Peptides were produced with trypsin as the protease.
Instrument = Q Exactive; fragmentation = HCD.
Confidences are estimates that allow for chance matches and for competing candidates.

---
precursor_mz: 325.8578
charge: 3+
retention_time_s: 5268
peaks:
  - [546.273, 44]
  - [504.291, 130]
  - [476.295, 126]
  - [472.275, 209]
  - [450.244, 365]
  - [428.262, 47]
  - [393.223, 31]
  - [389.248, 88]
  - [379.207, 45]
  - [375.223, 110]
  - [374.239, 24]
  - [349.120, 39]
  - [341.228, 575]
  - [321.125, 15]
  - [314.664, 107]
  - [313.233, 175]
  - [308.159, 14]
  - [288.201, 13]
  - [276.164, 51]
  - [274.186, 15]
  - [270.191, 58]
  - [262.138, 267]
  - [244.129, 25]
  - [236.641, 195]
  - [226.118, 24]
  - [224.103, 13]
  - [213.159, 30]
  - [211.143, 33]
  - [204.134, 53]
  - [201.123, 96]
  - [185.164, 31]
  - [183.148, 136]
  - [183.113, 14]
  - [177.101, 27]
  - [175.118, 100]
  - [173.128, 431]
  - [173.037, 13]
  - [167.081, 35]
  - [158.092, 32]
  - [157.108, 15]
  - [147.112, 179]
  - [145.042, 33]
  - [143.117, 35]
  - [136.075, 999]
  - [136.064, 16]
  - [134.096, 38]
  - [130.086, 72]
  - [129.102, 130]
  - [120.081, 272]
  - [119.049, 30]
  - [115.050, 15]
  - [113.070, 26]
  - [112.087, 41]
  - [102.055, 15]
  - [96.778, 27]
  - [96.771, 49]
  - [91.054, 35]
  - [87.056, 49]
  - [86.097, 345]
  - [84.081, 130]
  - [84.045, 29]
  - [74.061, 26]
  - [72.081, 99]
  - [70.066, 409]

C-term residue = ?
K, lysine.

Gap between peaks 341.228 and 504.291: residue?
Spacing 163.063 -> tyrosine (Y), residue mass 163.063.

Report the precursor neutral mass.
(m/z − 1.00728) × 3 = 974.552 Da.

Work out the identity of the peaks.
y1 +K at 147.112 | y1++ at 74.061 | y2 +D at 262.138 | y3 +I at 375.223 | y4 +P at 472.275 | y4++ at 236.641 | b2 +RL at 270.191 | b3 +A at 341.228 | b4 +Y at 504.291 | y1-H2O at 129.102 | y1-NH3 at 130.086 | y2-H2O at 244.129 | a3 at 313.233 | a4 at 476.295 | PI-CO internal at 183.148 | PI internal at 211.143 | imm(P) at 70.066 | imm(K-NH3) at 84.081 | imm(L/I) at 86.097 | imm(R-NH3) at 112.087 | imm(Y) at 136.075

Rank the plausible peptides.
* RLAYPIDK: 99%